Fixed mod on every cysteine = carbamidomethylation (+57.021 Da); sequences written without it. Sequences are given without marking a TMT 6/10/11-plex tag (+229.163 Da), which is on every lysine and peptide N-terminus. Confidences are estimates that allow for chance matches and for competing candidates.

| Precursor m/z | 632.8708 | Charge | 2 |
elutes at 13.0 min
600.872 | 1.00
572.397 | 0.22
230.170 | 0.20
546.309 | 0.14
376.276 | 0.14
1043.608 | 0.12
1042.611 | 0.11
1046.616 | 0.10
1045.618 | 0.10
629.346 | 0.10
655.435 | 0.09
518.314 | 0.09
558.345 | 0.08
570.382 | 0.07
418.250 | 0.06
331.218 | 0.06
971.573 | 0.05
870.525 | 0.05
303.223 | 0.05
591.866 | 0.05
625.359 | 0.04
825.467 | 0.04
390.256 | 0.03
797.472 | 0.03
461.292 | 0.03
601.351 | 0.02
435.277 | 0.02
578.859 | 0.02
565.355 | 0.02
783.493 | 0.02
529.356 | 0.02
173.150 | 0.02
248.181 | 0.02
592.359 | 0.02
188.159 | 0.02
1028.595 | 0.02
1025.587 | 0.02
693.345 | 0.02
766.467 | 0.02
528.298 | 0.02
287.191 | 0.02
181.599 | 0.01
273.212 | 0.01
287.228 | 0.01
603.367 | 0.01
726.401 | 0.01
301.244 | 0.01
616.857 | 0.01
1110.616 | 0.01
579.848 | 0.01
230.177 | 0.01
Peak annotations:
376.276,y1
572.397,y3
331.218,b1
418.250,b2
546.309,b3
693.345,b4
655.435,y4-CH4SO
783.493,y5-CH4SO
870.525,y6-CH4SO
528.298,b3-H2O
629.346,b4-CH4SO
726.401,b5-CH4SO
825.467,b6-CH4SO
303.223,a1
390.256,a2
518.314,a3
600.872,precursor-CH4SO^2
230.170,tag ion
Shortlist:
1. TSQM[+15.9949]PVK | 98%
Mods: oxidation on M4; Theoretical neutral mass: 1263.7263 Da; Mass error: +0.6 ppm; Matched intensity: 67%; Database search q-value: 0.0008; Species: Rattus norvegicus; Neutral mass: 1263.727 Da

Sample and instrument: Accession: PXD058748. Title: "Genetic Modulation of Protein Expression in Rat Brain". Sample: Rattus norvegicus. Conditions of this sample: material: whole brain. For digestion, trypsin was used. The measurements used Orbitrap Fusion as the mass spectrometer and HCD for fragmentation.